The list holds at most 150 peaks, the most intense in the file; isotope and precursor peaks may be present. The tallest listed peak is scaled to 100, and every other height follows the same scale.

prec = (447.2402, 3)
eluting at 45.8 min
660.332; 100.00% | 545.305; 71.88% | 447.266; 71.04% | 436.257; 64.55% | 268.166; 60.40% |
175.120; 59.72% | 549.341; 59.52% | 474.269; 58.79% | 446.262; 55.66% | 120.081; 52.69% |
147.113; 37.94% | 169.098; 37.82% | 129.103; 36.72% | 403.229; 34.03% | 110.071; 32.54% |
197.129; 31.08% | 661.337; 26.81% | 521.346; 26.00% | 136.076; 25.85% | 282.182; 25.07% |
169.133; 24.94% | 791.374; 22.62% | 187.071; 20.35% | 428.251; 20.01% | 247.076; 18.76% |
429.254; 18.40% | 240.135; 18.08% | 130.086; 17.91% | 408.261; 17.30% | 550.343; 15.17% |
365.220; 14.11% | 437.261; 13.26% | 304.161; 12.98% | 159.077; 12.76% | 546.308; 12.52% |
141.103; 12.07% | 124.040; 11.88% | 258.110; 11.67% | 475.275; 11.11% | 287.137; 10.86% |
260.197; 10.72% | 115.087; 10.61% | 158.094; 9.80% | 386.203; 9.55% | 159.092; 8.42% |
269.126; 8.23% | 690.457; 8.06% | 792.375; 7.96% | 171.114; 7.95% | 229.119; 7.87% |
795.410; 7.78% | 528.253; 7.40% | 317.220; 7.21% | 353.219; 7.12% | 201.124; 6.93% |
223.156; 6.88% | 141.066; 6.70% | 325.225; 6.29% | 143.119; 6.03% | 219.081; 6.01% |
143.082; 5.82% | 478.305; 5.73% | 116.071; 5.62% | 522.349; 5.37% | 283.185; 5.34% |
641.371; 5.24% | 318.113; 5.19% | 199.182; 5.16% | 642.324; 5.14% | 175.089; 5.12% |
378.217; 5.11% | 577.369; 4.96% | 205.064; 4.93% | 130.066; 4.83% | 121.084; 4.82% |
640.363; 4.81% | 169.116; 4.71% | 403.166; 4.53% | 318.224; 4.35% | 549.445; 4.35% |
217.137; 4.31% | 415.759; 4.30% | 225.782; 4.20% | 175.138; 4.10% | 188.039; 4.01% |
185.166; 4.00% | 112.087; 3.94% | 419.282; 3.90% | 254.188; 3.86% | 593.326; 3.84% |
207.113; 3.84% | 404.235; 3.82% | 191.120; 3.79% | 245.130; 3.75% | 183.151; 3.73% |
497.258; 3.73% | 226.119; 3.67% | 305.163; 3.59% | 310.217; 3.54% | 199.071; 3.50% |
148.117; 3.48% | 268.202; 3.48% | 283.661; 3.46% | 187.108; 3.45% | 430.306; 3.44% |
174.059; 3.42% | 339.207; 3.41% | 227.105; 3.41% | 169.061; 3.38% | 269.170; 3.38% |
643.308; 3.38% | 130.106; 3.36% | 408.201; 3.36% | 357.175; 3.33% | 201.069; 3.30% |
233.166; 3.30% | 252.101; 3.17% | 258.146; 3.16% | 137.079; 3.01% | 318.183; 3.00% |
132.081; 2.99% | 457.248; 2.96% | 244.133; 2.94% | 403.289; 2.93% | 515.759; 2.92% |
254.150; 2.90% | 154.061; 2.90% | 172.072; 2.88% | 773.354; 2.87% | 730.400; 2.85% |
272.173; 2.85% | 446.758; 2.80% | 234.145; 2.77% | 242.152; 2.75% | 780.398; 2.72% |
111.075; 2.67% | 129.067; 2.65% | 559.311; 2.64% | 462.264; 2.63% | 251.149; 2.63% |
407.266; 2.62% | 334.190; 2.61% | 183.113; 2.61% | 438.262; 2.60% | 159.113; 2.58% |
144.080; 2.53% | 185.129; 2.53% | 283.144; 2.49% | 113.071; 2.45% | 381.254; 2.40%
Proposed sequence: PVAPALMDAAVER (confidence 0.99)
Monoisotopic mass: 1338.6966 Da | Cleavages seen: 11 of 12 | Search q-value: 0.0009 | Neutral mass: 1338.699 Da | Residues whose order the peaks leave open: P1-V2
Fragment assignments: 112.09 Imm-R-NH3, 115.09 internal AA-CO, 141.10 internal AP-CO, 143.08 internal AA, 143.12 internal VA-CO, 158.09 y1-NH3, 159.08 internal DA-CO, 169.10 internal AP, 169.13 a2, 171.11 internal VA, 175.12 y1, 185.13 internal AL, 187.07 internal DA, 197.13 b2, 201.12 internal VE-CO, 219.08 internal MD-CO, 229.12 internal VE, 240.14 internal APA, 242.15 internal AAV, 247.08 internal MD, 258.11 internal DAA, 268.17 b3, 269.17 b3 M+1, 282.18 internal PAL, 283.19 internal PAL M+1, 287.14 y2-NH3, 304.16 y2, 305.16 y2 M+1, 318.11 internal MDA, 339.21 internal VAPA, 353.22 internal APAL, 357.18 internal DAAV, 365.22 b4, 386.20 y3-NH3, 403.23 y3, 404.24 y3 M+1, 408.26 a5, 436.26 b5, 437.26 b5 M+1, 438.26 b5 M+2, 474.27 y4, 475.28 y4 M+1, 521.35 a6, 522.35 a6 M+1, 528.25 internal PALMD, 545.31 y5, 546.31 y5 M+1, 549.34 b6, 550.34 b6 M+1, 642.32 y6-H2O, 643.31 y6-NH3, 660.33 y6, 661.34 y6 M+1, 791.37 y7, 792.38 y7 M+1, 795.41 b8

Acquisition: Material from Triticum aestivum was analysed. Protoplasts harvested 16 h after transfection, lysed, immunoprecipitated on beads, glycine elution; SDS lysis, overnight trypsin digestion, C18 desalting; nanoLC (Easy nLC) Q Exactive LC-MS/MS, data-dependent acquisition. Experimental condition: material: protoplasts; genotype: transient expression of TaSGT1-GFP; treatment: bait TaSGT1-GFP; time: 16 h after transfection; extract: immunoprecipitation eluate. Proteins were proteolysed with trypsin. Fragmentation used: HCD.